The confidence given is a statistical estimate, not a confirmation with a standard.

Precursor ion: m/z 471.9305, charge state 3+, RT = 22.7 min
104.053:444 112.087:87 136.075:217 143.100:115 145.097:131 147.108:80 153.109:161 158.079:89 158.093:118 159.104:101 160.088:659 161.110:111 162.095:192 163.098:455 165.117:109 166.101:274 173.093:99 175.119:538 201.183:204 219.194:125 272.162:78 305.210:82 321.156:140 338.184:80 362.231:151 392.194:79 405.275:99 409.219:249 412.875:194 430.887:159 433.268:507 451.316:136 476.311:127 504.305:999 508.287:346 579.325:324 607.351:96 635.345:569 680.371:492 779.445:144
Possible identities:
#1 (itraq8)-GAAMVTAVAYR (99%)
PTMs: an iTRAQ 8-plex tag on the N-terminus
Elemental formula: C55[13C]7H104N17[15N]O17S
Calculated mass: 1412.7753 Da
Error: -4.0 ppm
Matched intensity: 66%
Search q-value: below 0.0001
Measured neutral mass: 1412.770 Da
Order not shown by the fragments: none
Matched peaks:
104.053 444 Imm-M
112.087 87 Imm-R-NH3
136.075 217 Imm-Y
143.100 115 unassigned
145.097 131 int TA-CO
147.108 80 unassigned
153.109 161 unassigned
158.079 89 unassigned
158.093 118 y1-NH3
159.104 101 unassigned
160.088 659 unassigned
161.110 111 unassigned
162.095 192 unassigned
163.098 455 unassigned
165.117 109 unassigned
166.101 274 unassigned
173.093 99 int TA
175.119 538 y1
201.183 204 unassigned
219.194 125 unassigned
272.162 78 int VTA
305.210 82 cleaved tag
321.156 140 y2-NH3
338.184 80 y2
362.231 151 b1
392.194 79 y3-NH3
405.275 99 a2
409.219 249 y3
412.875 194 unassigned
430.887 159 unassigned
433.268 507 b2
451.316 136 unassigned
476.311 127 a3
504.305 999 b3
508.287 346 y4
579.325 324 y5
607.351 96 a4
635.345 569 b4
680.371 492 y6
779.445 144 y7

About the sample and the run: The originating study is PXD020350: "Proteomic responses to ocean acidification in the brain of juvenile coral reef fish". Material from Acanthochromis polyacanthus was analysed. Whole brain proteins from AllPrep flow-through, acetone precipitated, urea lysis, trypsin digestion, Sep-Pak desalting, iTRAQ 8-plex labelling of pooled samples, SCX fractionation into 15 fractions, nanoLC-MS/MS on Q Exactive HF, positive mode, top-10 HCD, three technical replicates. Sample conditions: material: whole brain; time: juvenile, 5 weeks old; extract: protein, tryptic peptides, SCX fractionated; mixed channels: control and elevated CO2 (short-term, long-term, inter-generational) for sensitive and tolerant parental phenotypes. Cleaved with trypsin. The mass spectrometer used for acquisition was Q Exactive HF.